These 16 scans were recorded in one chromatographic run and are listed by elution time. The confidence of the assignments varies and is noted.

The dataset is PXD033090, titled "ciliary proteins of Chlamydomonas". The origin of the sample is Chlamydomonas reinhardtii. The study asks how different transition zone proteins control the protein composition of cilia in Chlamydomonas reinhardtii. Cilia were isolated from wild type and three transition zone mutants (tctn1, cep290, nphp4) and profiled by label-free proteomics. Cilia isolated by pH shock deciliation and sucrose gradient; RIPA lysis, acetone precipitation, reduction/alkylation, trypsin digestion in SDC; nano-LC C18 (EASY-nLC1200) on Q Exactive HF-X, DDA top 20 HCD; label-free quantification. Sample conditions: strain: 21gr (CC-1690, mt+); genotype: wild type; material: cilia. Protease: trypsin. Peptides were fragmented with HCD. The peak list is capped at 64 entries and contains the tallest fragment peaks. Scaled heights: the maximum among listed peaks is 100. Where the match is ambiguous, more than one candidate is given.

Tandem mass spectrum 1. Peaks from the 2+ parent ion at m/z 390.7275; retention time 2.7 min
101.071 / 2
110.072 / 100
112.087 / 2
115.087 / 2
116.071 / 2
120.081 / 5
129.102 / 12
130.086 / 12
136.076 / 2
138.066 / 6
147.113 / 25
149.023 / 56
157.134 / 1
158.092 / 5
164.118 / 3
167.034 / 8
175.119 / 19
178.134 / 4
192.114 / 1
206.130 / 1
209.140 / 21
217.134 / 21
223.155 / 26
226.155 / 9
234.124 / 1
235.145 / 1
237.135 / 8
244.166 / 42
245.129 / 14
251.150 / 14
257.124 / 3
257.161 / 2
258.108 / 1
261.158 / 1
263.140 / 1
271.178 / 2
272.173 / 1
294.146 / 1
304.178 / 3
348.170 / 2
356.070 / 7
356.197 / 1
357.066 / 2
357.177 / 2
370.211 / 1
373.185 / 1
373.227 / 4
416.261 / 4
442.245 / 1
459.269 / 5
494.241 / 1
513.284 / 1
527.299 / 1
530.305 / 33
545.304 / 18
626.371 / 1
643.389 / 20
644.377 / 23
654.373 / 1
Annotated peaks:
mz,ion
175.119,y1 +R
459.269,y4 +GQV
530.305,y5 +A
643.389,y6 +L
251.150,b2 +HL
158.092,y1-NH3
257.161,y2-NH3
442.245,y4-NH3
304.178,b3-H2O
245.129,b5-H2O++
223.155,a2
257.124,internal-AGQ
370.211,internal-LAGQ
101.071,immonium Q
110.072,immonium H
112.087,immonium R-NH3
Top hit: HLAGQVR - 80%
Measured neutral mass: 779.440 Da

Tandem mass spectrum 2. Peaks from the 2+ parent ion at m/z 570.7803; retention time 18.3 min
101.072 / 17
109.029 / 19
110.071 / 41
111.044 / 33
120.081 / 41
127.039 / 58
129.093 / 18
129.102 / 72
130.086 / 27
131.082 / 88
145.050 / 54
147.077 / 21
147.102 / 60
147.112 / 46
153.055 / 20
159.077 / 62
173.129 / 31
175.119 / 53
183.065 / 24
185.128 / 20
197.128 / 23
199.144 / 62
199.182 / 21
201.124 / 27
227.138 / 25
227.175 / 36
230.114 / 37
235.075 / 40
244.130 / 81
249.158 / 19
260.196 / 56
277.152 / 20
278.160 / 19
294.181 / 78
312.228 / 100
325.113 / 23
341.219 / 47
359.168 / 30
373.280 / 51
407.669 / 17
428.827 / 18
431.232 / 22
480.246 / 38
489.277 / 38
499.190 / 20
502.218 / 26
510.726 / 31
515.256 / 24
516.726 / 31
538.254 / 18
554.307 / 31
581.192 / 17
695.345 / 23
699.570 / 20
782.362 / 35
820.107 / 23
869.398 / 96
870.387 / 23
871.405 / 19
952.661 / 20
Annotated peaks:
mz,ion
147.112,y1 +K
480.246,y4 +FGE
695.345,y6 +SQ
782.362,y7 +S
869.398,y8 +S
159.077,b2 +SA
129.102,y1-H2O
130.086,y1-NH3
131.082,a2
101.072,immonium Q
120.081,immonium F
Top hit: SALSSSQFGEK - 90%
Molecular formula: C48H77N13O19 | Calculated mass: 1139.5459 Da | From protein: Uncharacterized protein (CHLRE_07g323250v5, A0A2K3DJ61) | Location: 259-269 | Measured neutral mass: 1139.546 Da

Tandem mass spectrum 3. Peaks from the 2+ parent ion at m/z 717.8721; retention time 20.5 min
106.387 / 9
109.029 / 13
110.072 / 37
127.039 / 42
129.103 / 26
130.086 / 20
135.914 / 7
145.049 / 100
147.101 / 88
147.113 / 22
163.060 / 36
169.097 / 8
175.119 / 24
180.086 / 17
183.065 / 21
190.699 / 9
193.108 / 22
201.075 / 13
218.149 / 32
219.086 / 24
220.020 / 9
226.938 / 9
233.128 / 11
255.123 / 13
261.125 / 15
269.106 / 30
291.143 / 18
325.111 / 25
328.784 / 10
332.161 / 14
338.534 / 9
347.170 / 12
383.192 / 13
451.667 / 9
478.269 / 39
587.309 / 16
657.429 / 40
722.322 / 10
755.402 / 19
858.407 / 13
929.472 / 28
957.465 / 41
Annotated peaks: nothing assigned
Top hit: no reliable match
Measured neutral mass: 1433.730 Da

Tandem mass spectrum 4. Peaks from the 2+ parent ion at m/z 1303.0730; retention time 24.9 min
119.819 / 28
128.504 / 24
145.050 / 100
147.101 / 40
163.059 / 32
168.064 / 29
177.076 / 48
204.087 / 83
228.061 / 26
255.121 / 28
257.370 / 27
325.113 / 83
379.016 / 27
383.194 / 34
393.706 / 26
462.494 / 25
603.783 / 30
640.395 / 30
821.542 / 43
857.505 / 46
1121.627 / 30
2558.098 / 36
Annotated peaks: nothing assigned
Top hit: unknown
Measured neutral mass: 2604.131 Da

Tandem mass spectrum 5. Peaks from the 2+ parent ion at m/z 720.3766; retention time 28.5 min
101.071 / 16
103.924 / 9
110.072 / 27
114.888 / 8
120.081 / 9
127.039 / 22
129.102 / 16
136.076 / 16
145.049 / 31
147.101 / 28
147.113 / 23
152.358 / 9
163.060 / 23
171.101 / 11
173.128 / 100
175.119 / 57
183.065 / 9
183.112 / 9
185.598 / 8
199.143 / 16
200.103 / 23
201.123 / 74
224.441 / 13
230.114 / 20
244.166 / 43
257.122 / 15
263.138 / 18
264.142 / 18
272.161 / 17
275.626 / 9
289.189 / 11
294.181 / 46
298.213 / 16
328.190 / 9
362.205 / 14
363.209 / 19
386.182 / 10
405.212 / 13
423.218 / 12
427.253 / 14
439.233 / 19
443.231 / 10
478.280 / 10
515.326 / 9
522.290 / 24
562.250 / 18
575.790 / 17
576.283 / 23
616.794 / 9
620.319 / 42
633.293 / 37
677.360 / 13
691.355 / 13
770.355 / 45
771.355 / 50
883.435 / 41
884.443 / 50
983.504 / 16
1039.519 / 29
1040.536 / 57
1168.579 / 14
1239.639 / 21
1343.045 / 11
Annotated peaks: nothing assigned
Top hit: no reliable match
Measured neutral mass: 1438.739 Da

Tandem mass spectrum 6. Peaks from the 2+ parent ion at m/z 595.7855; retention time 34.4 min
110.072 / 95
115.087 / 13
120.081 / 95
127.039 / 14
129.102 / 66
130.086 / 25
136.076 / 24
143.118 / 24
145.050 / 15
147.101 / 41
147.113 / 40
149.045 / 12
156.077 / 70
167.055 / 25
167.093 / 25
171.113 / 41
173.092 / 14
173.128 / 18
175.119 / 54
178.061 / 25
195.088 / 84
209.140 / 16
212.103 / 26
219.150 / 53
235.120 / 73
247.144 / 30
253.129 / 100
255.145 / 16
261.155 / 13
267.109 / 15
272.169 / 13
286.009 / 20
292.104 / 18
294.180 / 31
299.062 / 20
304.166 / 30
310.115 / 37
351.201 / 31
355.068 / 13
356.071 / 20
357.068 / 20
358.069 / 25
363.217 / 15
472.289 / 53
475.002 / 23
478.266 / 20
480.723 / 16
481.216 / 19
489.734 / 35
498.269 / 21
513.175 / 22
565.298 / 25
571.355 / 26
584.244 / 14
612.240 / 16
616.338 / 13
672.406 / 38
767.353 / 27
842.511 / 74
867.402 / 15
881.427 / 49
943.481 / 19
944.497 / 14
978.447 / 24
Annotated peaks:
mz,ion
147.113,y1 +K
261.155,y2 +N
195.088,b2 +GH
310.115,b3 +D
129.102,y1-H2O
130.086,y1-NH3
489.734,y9-H2O++
292.104,b3-H2O
167.093,a2
110.072,immonium H
120.081,immonium F
Top hit: GHDPTAGFFNK - 55%
Measured neutral mass: 1189.556 Da

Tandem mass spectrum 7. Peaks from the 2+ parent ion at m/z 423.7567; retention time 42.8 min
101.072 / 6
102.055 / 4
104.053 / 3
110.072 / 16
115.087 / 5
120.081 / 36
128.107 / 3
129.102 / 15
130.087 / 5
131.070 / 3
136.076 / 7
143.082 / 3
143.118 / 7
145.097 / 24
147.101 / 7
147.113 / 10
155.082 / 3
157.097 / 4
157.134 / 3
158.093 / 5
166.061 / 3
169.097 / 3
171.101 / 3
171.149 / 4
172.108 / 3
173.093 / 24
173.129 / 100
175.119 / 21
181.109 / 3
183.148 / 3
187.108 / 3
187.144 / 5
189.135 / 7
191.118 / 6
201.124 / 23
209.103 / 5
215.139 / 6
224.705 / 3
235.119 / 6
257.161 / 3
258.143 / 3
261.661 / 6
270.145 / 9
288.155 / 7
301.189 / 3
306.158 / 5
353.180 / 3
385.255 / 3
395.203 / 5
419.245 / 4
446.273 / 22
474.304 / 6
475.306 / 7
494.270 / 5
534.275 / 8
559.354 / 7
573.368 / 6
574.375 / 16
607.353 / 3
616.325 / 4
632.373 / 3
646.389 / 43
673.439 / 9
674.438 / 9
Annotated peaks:
mz,ion
175.119,y1 +R
446.273,y4 +LAS
559.354,y5 +L
646.389,y6 +S
201.124,b2 +LS
288.155,b3 +S
158.093,y1-NH3
270.145,b3-H2O
173.129,a2
Top hit: LSSLLASR - 45%
Measured neutral mass: 845.499 Da

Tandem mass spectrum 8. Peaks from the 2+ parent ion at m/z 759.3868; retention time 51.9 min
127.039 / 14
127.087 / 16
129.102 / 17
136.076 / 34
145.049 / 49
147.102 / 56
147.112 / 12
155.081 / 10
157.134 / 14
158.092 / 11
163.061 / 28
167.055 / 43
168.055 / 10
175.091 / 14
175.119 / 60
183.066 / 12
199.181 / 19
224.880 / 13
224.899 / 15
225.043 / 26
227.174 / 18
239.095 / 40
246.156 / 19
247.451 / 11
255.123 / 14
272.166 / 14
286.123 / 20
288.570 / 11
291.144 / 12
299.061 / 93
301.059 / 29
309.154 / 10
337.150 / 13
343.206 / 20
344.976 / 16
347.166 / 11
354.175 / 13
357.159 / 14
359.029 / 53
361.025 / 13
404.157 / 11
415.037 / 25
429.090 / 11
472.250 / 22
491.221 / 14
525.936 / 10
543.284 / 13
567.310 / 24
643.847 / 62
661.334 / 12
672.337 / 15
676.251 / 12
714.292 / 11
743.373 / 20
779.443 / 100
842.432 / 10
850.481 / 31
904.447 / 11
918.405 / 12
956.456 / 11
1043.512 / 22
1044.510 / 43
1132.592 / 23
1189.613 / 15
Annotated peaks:
mz,ion
175.119,y1 +R
272.166,y2 +P
343.206,y3 +A
472.250,y4 +E
779.443,y7 +PPL
850.481,y8 +A
1132.592,y11 +PGQ
1189.613,y12 +G
643.847,y13++ +P
158.092,y1-NH3
309.154,internal-PGPG
354.175,internal-PGQA
Top hit: SGSPGPGQAPPLEAPR - 85%
Molecular formula: C65H104N20O22 | Calculated mass: 1516.7634 Da | From protein: Flagellar associated protein (CHLRE_03g144887v5, A0A2K3DV63) | Location: 2747-2762 | Measured neutral mass: 1516.759 Da

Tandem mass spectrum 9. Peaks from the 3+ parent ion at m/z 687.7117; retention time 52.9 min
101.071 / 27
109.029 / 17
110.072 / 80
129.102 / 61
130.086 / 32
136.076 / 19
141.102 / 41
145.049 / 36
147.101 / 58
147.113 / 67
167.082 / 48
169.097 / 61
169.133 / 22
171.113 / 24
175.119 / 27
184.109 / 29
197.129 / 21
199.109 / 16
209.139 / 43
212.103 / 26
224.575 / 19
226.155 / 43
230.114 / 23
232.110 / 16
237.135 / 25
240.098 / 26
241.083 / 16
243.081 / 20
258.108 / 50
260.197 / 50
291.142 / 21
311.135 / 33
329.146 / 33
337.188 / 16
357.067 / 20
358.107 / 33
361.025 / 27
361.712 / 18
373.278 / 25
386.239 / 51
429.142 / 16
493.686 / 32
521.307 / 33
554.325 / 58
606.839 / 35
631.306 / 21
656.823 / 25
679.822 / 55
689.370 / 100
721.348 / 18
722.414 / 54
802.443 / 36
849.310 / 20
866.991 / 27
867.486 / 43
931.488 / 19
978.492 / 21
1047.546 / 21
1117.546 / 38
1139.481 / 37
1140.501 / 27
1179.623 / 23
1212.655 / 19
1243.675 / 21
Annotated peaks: nothing assigned
Top hit: no reliable match
Measured neutral mass: 2060.113 Da

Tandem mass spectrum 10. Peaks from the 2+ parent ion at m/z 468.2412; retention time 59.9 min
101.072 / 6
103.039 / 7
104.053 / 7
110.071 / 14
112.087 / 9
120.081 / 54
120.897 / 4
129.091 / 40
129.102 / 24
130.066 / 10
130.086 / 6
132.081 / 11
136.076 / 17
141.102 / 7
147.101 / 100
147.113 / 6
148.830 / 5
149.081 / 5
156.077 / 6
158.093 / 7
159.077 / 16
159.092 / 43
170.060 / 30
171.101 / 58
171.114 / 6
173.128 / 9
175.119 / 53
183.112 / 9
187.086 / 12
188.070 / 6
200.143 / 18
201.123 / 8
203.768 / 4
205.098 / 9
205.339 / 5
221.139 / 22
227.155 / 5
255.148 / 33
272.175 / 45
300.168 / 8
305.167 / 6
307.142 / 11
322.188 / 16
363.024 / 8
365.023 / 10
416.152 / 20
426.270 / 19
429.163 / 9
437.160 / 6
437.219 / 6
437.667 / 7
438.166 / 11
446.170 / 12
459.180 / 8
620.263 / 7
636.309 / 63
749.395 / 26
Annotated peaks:
mz,ion
175.119,y1 +R
437.219,y3 +FD
636.309,y5 +AQ
749.395,y6 +I
300.168,b2 +WI
158.093,y1-NH3
272.175,a2
101.072,immonium Q
112.087,immonium R-NH3
120.081,immonium F
159.092,immonium W
Top hit: WIAQFDR - 45%
Measured neutral mass: 934.468 Da

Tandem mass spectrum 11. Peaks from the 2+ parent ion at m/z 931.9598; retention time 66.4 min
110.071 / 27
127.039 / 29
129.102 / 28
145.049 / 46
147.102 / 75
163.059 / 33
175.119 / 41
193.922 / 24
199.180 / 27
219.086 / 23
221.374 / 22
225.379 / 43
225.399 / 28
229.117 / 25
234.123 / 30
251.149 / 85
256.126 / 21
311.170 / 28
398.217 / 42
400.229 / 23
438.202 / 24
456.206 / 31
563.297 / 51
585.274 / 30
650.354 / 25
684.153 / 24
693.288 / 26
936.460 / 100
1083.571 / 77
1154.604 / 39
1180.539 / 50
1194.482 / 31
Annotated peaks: nothing assigned
Top hit: unassigned
Measured neutral mass: 1861.905 Da

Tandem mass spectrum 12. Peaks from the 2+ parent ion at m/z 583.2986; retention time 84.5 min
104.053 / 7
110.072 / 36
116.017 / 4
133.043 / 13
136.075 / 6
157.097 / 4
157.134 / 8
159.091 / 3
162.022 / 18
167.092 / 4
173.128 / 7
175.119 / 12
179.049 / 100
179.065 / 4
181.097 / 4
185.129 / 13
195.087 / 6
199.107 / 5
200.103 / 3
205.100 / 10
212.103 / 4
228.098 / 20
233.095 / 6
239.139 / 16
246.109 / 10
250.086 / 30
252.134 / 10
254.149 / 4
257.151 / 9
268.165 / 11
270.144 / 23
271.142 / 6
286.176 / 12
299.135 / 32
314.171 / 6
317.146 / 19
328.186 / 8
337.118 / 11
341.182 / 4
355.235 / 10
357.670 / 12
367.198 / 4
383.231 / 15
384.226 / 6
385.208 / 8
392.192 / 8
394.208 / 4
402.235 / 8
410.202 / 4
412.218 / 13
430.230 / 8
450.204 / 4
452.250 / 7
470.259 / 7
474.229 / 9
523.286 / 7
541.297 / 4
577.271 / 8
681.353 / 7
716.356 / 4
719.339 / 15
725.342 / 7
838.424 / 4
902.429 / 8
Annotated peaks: nothing assigned
Top hit: not identified
Measured neutral mass: 1164.583 Da

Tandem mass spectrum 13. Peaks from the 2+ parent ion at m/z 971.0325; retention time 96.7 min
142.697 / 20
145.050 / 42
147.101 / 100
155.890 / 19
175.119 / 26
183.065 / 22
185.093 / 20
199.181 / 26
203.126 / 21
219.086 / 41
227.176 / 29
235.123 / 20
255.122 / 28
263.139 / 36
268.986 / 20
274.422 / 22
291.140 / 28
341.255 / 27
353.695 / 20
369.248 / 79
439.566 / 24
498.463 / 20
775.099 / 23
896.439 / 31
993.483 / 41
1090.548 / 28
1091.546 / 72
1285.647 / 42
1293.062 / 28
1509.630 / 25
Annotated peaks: nothing assigned
Top hit: not identified
Measured neutral mass: 1940.050 Da

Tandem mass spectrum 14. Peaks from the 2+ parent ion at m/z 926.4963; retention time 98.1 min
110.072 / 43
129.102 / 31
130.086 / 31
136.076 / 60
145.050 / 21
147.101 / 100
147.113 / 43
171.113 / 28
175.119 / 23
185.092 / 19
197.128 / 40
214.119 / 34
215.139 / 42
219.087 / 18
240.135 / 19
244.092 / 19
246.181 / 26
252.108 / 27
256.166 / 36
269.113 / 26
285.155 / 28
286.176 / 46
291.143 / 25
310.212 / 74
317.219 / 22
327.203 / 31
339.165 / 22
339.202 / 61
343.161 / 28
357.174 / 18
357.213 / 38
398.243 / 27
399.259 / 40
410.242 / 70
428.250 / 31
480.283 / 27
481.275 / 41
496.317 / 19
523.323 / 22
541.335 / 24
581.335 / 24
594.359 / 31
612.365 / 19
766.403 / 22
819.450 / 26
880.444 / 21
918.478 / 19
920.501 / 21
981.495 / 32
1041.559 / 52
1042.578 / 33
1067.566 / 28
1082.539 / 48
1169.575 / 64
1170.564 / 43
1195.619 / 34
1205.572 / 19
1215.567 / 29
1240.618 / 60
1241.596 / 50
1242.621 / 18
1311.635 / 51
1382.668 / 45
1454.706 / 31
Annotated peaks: nothing assigned
Top hit: none found
Measured neutral mass: 1850.978 Da

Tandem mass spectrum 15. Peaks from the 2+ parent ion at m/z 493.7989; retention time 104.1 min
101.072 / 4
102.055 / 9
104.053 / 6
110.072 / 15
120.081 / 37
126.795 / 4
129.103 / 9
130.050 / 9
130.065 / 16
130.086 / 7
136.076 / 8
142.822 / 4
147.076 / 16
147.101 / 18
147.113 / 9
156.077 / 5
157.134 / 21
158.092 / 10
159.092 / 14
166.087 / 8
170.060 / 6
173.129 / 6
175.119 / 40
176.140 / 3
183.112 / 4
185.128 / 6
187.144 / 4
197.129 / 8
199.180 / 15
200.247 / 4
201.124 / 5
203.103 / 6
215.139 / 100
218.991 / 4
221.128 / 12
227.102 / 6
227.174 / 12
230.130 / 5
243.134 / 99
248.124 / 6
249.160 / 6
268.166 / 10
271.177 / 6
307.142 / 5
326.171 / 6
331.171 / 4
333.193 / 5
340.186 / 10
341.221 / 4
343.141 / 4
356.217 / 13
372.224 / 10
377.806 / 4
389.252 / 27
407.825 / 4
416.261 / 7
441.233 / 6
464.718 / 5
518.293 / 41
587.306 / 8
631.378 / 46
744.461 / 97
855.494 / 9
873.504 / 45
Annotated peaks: nothing assigned
Top hit: no reliable match
Measured neutral mass: 985.583 Da

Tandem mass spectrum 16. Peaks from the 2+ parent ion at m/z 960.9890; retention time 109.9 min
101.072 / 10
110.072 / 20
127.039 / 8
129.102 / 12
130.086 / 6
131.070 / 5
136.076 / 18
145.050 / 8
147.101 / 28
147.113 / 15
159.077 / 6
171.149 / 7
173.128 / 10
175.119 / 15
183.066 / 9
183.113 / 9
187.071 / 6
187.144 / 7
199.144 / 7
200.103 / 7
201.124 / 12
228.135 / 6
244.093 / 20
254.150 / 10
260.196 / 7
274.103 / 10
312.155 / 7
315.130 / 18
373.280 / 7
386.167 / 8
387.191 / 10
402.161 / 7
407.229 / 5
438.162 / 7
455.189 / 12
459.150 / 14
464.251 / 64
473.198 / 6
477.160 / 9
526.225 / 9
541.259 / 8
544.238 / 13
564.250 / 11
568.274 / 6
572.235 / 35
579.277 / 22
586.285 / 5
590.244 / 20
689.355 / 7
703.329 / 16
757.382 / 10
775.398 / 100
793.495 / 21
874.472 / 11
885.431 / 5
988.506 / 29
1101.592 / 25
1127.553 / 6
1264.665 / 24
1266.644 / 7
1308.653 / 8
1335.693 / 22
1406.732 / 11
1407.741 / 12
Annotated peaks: nothing assigned
Top hit: unassigned
Measured neutral mass: 1919.963 Da